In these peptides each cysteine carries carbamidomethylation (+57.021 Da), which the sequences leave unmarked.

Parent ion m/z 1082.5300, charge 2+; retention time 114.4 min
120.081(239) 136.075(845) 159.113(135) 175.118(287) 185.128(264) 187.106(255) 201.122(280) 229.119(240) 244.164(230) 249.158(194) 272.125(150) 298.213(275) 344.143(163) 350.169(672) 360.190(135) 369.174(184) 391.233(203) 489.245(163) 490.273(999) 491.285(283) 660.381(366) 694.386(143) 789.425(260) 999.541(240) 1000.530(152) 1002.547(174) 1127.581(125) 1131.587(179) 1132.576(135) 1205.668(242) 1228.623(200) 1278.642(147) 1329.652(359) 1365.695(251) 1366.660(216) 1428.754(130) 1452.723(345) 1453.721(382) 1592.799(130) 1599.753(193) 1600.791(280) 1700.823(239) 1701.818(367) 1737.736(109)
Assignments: 175.118 is y1, 490.273 is y4, 660.381 is y6, 789.425 is y7, 1002.547 is y9, 1131.587 is y10, 1278.642 is y11, 1365.695 is y12, 1452.723 is y13, 1599.753 is y14, 1700.823 is y15, 187.106 is b2, 350.169 is b3, 159.113 is a2, 201.122 is int VE-CO, 229.119 is int VE, 120.081 is immonium F, 136.075 is immonium Y, 1453.721 is y13 isotope, 1701.818 is y15 isotope
Suggested sequence: SVYITFSSFENVEGLPAFR picked at isotope +1 (medium)

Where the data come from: Origin (species): Rattus norvegicus. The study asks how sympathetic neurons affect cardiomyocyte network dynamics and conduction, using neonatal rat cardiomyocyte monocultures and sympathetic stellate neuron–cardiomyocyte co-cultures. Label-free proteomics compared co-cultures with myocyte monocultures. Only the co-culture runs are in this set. Proteolysis: trypsin. Instrument of acquisition: Q Exactive.